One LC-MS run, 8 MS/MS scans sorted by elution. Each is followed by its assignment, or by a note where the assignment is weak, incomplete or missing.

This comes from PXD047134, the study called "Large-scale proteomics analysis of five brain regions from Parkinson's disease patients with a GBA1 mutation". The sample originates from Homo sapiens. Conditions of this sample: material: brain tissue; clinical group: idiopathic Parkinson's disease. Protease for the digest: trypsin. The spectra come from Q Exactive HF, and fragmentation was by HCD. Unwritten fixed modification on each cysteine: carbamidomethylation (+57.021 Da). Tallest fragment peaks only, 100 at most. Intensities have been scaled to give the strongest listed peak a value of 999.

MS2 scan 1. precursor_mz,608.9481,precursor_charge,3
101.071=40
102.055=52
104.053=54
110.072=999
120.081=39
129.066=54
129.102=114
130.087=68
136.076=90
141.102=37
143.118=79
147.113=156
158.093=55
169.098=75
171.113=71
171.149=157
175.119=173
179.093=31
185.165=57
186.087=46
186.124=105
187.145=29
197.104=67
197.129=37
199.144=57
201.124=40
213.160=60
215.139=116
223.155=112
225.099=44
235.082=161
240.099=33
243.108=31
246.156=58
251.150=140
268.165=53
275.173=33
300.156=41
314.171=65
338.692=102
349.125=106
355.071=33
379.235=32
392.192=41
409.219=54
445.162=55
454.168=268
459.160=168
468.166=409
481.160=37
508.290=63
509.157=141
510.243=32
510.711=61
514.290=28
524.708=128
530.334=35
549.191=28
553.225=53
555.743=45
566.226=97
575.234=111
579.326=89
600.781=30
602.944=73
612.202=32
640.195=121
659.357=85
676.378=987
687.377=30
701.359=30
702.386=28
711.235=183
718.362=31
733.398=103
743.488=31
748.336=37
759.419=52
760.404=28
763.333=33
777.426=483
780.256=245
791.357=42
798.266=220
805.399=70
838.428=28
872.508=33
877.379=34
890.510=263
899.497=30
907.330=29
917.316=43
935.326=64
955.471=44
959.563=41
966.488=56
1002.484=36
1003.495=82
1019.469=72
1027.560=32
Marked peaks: y1 +R = 175.119 | y2 +A = 246.156 | y3 +Y = 409.219 | y4 +V = 508.290 | y5 +A = 579.326 | y6 +P = 676.378 | y6²⁺ = 338.692 | y7 +T = 777.426 | y8 +L = 890.510 | y9 +H = 1027.560 | y9²⁺ = 514.290 | b2 +HN[Ammonia-loss] = 235.082 | b3 +N = 349.125 | b4 +C = 509.157 | b5 +M = 640.195 | b6 +A = 711.235 | b7 +S = 798.266 | b8 +H = 935.326 | b8²⁺ = 468.166 | b9²⁺ +L = 524.708 | b10²⁺ +T = 575.234 | y1-NH3 = 158.093 | y3-NH3 = 392.192 | y6-NH3 = 659.357 | y7-H2O = 759.419 | y7-NH3 = 760.404 | b7-H2O = 780.256 | b8-H2O = 917.316 | b8-H2O²⁺ = 459.160 | b10-H2O²⁺ = 566.226 | a4 = 481.160 | a5 = 612.202 | a8 = 907.330 | precursor-H2O³⁺ = 602.944 | internal PA-CO = 141.102 | internal AV-CO = 143.118 | internal PA = 169.098 | internal AV = 171.113 | internal LT-CO = 187.145 | internal SH-CO = 197.104 | internal LT-H2O = 197.129 | internal LT = 215.139 | internal HL-CO = 223.155 | internal SH = 225.099 | internal HL = 251.150 | internal PAV = 268.165 | imm. M = 104.053 | imm. H = 110.072 | imm. Y = 136.076
Best candidate: HN[Ammonia-loss]NCMASHLTPAVYAR
How sure: medium, 65%
Alternatives: HNN[Ammonia-loss]CMASHLTPAVYAR (very low, 10%)
The peaks do not settle the modification site.

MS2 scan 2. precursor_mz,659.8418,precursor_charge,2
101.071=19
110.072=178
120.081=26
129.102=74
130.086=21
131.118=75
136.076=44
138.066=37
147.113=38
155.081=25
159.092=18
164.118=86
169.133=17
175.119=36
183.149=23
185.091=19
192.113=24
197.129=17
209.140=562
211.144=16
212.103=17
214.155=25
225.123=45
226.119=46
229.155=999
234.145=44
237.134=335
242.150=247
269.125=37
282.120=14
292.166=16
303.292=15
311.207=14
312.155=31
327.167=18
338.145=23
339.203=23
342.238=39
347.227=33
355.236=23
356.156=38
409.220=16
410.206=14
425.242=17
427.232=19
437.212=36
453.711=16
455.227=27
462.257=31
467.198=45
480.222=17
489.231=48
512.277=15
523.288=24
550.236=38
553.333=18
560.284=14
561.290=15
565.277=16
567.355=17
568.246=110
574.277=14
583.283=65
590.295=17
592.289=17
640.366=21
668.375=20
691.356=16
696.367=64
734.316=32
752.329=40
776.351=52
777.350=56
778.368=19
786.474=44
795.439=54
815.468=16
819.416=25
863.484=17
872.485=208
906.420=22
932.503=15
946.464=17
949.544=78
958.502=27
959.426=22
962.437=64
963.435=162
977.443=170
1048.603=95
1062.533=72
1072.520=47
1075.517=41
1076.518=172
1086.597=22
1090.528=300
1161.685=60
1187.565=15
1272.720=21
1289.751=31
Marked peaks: y2 +PL = 229.155 | y3 +L = 342.238 | y6 +PGA = 567.355 | b3 +GSH = 282.120 | b5 +GQ = 467.198 | b6 +T = 568.246 | b8 +PS = 752.329 | b10 +PG = 906.420 | b10²⁺ = 453.711 | b11 +A = 977.443 | b11²⁺ = 489.231 | b12 +L = 1090.528 | b13 +P = 1187.565 | y2-H2O = 211.144 | b6-H2O = 550.236 | b8-H2O = 734.316 | b11-H2O = 959.426 | b11-H2O²⁺ = 480.222 | b12-H2O = 1072.520 | a12 = 1062.533 | internal PGA = 226.119 | internal GAL = 242.150 | internal QTP = 327.167 | internal PGAL = 339.203 | internal PSPGA = 410.206 | internal PSPGAL = 523.288 | imm. Q = 101.071 | imm. H = 110.072
Best candidate: GSHGQTPSPGALPL
How sure: high, 99%
Modified residues: none | Bonds covered: 8 of 13 | Protein: Synapsin-1 (SYN1, P17600) | Protein's organism: Homo sapiens

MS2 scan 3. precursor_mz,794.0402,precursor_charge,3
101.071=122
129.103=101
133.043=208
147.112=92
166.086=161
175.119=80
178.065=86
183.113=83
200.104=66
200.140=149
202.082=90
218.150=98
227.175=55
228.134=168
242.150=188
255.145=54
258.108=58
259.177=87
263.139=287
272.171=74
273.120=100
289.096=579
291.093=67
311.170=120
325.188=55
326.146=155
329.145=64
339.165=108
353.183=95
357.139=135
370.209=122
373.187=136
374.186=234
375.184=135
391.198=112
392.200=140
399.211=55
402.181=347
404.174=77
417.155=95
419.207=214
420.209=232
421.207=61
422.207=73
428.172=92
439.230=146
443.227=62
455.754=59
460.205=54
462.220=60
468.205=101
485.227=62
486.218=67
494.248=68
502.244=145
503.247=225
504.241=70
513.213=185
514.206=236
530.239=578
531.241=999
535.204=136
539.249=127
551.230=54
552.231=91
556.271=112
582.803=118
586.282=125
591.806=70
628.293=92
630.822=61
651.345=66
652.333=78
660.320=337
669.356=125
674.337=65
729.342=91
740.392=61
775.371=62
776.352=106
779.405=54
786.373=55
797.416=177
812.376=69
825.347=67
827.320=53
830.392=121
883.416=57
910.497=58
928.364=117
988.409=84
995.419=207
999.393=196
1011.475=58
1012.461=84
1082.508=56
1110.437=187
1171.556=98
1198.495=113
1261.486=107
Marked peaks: y1 +K = 147.112 | y2 +A = 218.150 | y4 +DE = 462.220 | y6 +PT = 660.320 | y7 +S[Phospho] = 827.320 | y8 +T = 928.364 | y9 +A = 999.393 | y11 +AQ = 1198.495 | b2 +QV = 228.134 | b4 +QE = 485.227 | b5 +A = 556.271 | b6 +I = 669.356 | b7 +A = 740.392 | b8 +G = 797.416 | b9 +I = 910.497 | y1-H2O = 129.103 | y7-H3PO4 = 729.342 | y8-H3PO4 = 830.392 | y10-NH3 = 1110.437 | y12-H3PO4 = 1171.556 | y12-H3PO4²⁺ = 586.282 | b3-NH3 = 339.165 | b4-NH3 = 468.205 | b5-NH3 = 539.249 | b6-H2O = 651.345 | b6-NH3 = 652.333 | b8-H2O = 779.405 | a1 = 101.071 | a2 = 200.140 | internal IAG = 242.150 | internal SNA = 273.120 | internal QEA = 329.145
Best candidate: QVQEAIAGISNAAQATS[Phospho]PTDEAK
How sure: high, 98%
Modified residues: phosphorylation on S17 | Bonds covered: 15 of 22 | Protein: Catenin alpha-2 (CTNNA2, P26232) | Protein's organism: Homo sapiens

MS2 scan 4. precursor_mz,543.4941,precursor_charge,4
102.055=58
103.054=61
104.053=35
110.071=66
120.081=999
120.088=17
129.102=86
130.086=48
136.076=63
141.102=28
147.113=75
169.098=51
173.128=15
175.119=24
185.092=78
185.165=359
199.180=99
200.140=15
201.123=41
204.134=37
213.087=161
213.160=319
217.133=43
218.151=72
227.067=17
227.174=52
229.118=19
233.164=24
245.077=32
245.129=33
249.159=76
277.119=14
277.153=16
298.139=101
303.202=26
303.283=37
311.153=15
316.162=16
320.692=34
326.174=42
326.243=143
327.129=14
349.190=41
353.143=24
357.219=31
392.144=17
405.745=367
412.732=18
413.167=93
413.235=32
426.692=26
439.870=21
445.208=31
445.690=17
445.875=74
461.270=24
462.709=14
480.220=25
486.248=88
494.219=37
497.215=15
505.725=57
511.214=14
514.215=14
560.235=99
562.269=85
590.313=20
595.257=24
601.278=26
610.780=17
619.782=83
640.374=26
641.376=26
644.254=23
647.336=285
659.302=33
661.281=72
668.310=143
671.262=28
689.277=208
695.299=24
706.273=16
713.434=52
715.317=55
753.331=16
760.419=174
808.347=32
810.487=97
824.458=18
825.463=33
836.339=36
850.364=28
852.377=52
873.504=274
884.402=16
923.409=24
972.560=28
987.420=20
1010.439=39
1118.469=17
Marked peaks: y1 +K = 147.113 | y2 +A = 218.151 | y3 +M = 349.190 | y4 +H = 486.248 | y5 +N[Deamidated] = 601.278 | y6 +N = 715.317 | y7 +H = 852.377 | y7²⁺ = 426.692 | y8 +A = 923.409 | y9 +S = 1010.439 | y9²⁺ = 505.725 | y10²⁺ +L = 562.269 | y11²⁺ +D = 619.782 | y12²⁺ +P = 668.310 | y12³⁺ = 445.875 | b2 +FP = 245.129 | b3 +A = 316.162 | b4 +E = 445.208 | b5 +D = 560.235 | b6 +E = 689.277 | b7 +F = 836.339 | y1-H2O = 129.102 | y1-NH3 = 130.086 | y2-H2O = 200.140 | y2-NH3 = 201.123 | y9-NH3²⁺ = 497.215 | y11-H2O²⁺ = 610.780 | y12-H2O²⁺ = 659.302 | b6-H2O = 671.262 | a2 = 217.133 | a6 = 661.281 | a7 = 808.347 | internal PAE = 298.139 | internal DEF = 392.144 | internal PAED = 413.167 | imm. E = 102.055 | imm. M = 104.053 | imm. H = 110.071 | imm. F = 120.081
Best candidate: FPAEDEFPDLSAHNN[Deamidated]HMAK
How sure: fairly high, 90%
Alternatives: FPAEDEFPDLSAHN[Deamidated]NHMAK (very low, 10%)
The peaks do not settle the modification site.
Modified residues: deamidation on N15 | Bonds covered: 17 of 18 | Protein: Creatine kinase B-type (CKB, P12277) | Protein's organism: Homo sapiens

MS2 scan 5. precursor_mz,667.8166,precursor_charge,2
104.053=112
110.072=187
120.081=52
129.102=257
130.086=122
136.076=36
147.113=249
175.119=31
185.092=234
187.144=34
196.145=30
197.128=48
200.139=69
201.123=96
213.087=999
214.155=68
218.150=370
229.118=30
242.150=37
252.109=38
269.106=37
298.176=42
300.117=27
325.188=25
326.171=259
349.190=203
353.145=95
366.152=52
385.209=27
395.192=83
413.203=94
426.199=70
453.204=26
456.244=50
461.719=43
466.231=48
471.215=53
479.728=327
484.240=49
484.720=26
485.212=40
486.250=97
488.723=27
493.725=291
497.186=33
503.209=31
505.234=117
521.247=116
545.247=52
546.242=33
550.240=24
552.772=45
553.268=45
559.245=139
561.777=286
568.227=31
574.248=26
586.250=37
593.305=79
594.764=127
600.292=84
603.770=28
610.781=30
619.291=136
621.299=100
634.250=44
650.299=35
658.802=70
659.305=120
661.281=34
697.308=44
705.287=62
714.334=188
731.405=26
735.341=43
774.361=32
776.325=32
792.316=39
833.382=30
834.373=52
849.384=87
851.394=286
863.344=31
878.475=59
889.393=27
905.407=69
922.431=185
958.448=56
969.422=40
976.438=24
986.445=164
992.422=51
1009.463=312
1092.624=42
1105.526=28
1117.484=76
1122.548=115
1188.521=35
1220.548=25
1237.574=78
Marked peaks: y1 +K = 147.113 | y2 +A = 218.150 | y3 +M = 349.190 | y4 +H = 486.250 | y5 +N = 600.292 | y6 +N = 714.334 | y7 +H = 851.394 | y7²⁺ = 426.199 | y8 +A = 922.431 | y8²⁺ = 461.719 | y9 +S = 1009.463 | y9²⁺ = 505.234 | y10 +L = 1122.548 | y10²⁺ = 561.777 | y11 +D = 1237.574 | y11²⁺ = 619.291 | b2 +PD = 213.087 | b3 +L = 326.171 | b4 +S = 413.203 | b5 +A = 484.240 | b6 +H = 621.299 | b7 +N = 735.341 | b8 +N = 849.384 | b9 +H = 986.445 | b9²⁺ = 493.725 | b10 +M = 1117.484 | b10²⁺ = 559.245 | b11 +A = 1188.521 | b11²⁺ = 594.764 | y1-H2O = 129.102 | y1-NH3 = 130.086 | y2-H2O = 200.139 | y2-NH3 = 201.123 | y6-NH3 = 697.308 | y7-NH3 = 834.373 | y8-NH3 = 905.407 | y8-NH3²⁺ = 453.204 | y10-NH3 = 1105.526 | y10-H2O²⁺ = 552.772 | y10-NH3²⁺ = 553.268 | y11-NH3 = 1220.548 | y11-NH3²⁺ = 610.781 | b4-H2O = 395.192 | b5-H2O = 466.231 | b9-NH3 = 969.422 | b9-H2O²⁺ = 484.720 | b9-NH3²⁺ = 485.212 | b10-H2O²⁺ = 550.240 | b11-NH3²⁺ = 586.250 | a2 = 185.092 | a3 = 298.176 | a4 = 385.209 | a5 = 456.244 | a6 = 593.305 | a9 = 958.448 | precursor-NH3²⁺ = 659.305 | internal DL = 229.118 | internal HN = 252.109 | internal HM = 269.106 | internal HNN = 366.152 | internal HNNH = 503.209 | imm. M = 104.053 | imm. H = 110.072
Best candidate: PDLSAHNNHMAK
How sure: high, 99%
Modified residues: none | Bonds covered: 11 of 11 | Protein: Creatine kinase B-type (CKB, P12277) | Protein's organism: Homo sapiens

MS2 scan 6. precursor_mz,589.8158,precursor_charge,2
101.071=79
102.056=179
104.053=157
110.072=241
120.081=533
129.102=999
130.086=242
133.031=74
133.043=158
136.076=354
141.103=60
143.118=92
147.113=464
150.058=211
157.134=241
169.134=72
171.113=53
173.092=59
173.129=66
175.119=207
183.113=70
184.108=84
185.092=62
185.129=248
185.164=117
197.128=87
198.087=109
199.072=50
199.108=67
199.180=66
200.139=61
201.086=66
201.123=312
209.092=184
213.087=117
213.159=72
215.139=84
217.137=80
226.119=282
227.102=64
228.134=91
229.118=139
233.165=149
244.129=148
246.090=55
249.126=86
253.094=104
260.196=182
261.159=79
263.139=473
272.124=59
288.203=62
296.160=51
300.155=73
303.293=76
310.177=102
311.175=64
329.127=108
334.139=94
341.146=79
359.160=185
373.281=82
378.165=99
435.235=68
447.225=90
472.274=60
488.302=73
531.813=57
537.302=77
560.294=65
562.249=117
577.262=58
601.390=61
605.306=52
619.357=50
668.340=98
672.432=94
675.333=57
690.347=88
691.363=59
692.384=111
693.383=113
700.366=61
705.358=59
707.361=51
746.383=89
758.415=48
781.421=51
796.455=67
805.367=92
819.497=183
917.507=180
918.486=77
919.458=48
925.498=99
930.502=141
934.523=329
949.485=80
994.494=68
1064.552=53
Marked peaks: y1 +M = 150.058 | y2 +V = 249.126 | y9 = 994.494 | b2 +LA = 185.129 | b6 = 619.357 | b6²⁺ = 310.177 | b9 +PDV = 930.502 | a2 = 157.134 | imm. M = 104.053 | imm. H = 110.072
Best candidate: LASPIHPDVVM
How sure: very low, 30%

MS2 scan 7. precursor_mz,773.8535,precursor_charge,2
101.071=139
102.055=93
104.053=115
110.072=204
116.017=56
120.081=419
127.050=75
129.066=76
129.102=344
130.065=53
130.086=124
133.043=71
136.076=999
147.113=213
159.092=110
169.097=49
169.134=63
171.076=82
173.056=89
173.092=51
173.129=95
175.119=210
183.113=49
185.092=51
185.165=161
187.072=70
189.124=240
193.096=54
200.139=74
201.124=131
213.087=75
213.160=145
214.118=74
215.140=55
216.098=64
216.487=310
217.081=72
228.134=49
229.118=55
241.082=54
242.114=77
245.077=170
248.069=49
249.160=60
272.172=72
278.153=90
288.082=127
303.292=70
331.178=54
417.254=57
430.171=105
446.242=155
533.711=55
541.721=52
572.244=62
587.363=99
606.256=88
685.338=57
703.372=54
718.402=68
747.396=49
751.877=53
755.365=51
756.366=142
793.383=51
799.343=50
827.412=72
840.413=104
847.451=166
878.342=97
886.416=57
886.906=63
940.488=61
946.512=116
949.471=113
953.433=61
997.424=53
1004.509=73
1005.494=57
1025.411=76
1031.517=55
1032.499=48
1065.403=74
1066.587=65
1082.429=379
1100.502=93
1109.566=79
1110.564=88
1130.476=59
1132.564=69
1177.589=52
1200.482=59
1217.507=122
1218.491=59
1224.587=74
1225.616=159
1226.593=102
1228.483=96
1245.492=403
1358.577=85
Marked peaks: y2 +VA = 189.124 | b3 +EYH = 430.171 | b7 = 878.342 | b8 +F = 1025.411 | b9 +G = 1082.429 | b9²⁺ = 541.721 | b10 +Y = 1245.492 | b11 +I = 1358.577 | y10-NH3 = 1100.502 | b9-NH3 = 1065.403 | a1 = 102.055 | a10 = 1217.507 | imm. H = 110.072 | imm. F = 120.081 | imm. Y = 136.076
Best candidate: EYHYGNNFGYIVA
How sure: high, 98%
Modified residues: none | Bonds covered: 6 of 12 | Protein: Contactin-1 (CNTN1, Q12860) | Protein's organism: Homo sapiens

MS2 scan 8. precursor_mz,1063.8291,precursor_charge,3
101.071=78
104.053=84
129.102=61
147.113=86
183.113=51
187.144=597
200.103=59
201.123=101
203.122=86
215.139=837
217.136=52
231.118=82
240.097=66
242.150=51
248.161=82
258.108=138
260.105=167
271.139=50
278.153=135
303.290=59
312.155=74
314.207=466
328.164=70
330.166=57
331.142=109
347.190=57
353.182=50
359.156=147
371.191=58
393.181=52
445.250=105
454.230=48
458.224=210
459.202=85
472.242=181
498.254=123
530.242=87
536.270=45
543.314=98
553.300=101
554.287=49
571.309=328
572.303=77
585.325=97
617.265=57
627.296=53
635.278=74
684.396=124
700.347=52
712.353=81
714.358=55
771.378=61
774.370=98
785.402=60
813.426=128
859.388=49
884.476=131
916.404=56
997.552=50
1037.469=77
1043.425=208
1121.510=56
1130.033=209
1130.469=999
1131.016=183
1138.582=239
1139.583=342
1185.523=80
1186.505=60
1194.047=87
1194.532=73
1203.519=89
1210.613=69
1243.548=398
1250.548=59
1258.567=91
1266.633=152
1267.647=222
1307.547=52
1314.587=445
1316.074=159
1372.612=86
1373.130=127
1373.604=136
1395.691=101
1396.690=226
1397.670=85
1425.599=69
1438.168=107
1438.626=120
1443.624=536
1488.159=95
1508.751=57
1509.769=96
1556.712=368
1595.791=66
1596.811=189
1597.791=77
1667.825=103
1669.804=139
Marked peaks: y1 +K = 147.113 | y2 +M = 278.153 | y3 +D = 393.181 | y5 +NQ = 635.278 | y10 = 1203.519 | y15²⁺ = 916.404 | y20²⁺ = 1194.047 | y21²⁺ +E = 1258.567 | y22²⁺ +D = 1316.074 | y23²⁺ +L = 1372.612 | b2 +TL = 215.139 | b3 +V = 314.207 | b4 +M = 445.250 | y1-H2O = 129.102 | y5-H2O = 617.265 | y10-H2O = 1185.523 | y10-NH3 = 1186.505 | y12-H2O = 1443.624 | y19-NH3²⁺ = 1121.510 | y22-NH3²⁺ = 1307.547 | a2 = 187.144 | internal EQL-H2O = 353.182 | internal EQL = 371.191 | imm. Q = 101.071 | imm. M = 104.053
Best candidate: TLVMLDEQGEQLDRVEEGM[Oxidation]NHINQDMK with an M+1 precursor
How sure: high, 98%
Modified residues: oxidation on M19 | Bonds covered: 12 of 26 | Protein: Isoform 2 of Synaptosomal-associated protein 25 (SNAP25, P60880-2) | Protein's organism: Homo sapiens